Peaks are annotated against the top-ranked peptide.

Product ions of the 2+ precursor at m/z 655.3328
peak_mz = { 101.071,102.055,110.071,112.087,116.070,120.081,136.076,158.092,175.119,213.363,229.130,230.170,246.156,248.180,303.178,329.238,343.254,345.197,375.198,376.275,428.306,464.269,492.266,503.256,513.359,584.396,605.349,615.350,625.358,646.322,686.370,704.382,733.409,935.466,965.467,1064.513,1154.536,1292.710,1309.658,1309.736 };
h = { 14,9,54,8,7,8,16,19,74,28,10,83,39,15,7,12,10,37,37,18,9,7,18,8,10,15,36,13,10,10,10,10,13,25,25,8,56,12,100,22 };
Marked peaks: 101.071 [Imm-Q]; 102.055 [Imm-E]; 112.087 [Imm-R-NH3]; 120.081 [Imm-F]; 158.092 [y(1)-NH3+]; 175.119 [y(1)+]; 229.130 [y(2)-NH3+]; 230.170 [cleaved tag]; 246.156 [y(2)+]; 345.197 [b(1)+]; 375.198 [y(3)+]; 464.269 [a(2)+]; 492.266 [b(2)+]; 605.349 [b(3)+]; 646.322 [prec-H2O++]; 733.409 [b(4)+]; 935.466 [b(6)+]; 965.467 [y(8)+]; 1064.513 [b(7)+]; 1309.658 [prec+]
First choice: [+229.1629]-DFLQSDEAR 0.99
Chemical formula: C53[13C]4H89N14[15N]O20 | Matched intensity: 63% | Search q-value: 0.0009 | Protein: E3 ubiquitin-protein ligase ZNF598 (ZNF598, Q86UK7) | Residues: 766-774

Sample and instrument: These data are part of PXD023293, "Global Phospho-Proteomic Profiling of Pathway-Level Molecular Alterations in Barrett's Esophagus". This one is from Homo sapiens. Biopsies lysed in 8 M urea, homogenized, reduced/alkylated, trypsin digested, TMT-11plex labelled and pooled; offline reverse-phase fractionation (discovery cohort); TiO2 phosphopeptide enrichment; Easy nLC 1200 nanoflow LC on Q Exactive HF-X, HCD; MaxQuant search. Experimental condition: material: esophageal biopsy; multiplexed: Barrett's esophagus, paired adjacent normal and non-Barrett's control biopsies. The digesting enzyme was trypsin. MS/MS acquired on Q Exactive HF-X. The software merged each recognised isotope cluster into one peak at charge 1.